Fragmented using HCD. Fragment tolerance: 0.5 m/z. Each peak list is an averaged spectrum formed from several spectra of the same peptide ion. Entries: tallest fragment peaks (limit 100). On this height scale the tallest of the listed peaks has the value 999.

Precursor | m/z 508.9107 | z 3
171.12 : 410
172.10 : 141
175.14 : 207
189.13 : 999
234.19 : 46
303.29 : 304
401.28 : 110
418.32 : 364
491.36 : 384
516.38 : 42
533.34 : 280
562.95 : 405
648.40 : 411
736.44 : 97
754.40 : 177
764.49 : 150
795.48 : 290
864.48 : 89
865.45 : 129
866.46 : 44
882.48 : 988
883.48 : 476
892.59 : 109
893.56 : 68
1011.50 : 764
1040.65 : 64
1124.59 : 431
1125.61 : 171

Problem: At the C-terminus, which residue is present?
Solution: Lysine, written K.

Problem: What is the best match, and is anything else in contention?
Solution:
- SEAIIESFDDDRK [secure]

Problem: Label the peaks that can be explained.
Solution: 303.29: y2, 418.32: y3, 533.34: y4, 648.40: y5, 795.48: y6, 882.48: y7, 1011.50: y8, 1124.59: y9, 562.95: y9^2+, 401.28: b4, 516.38: y4-NH3, 864.48: y7-H2O, 865.45: y7-NH3, 189.13: a2, 866.46: y7-NH3 M+1, 883.48: y7 M+1, 1125.61: y9 M+1

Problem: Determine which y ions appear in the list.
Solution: y2, y3, y4, y5, y6, y7, y8 and y9.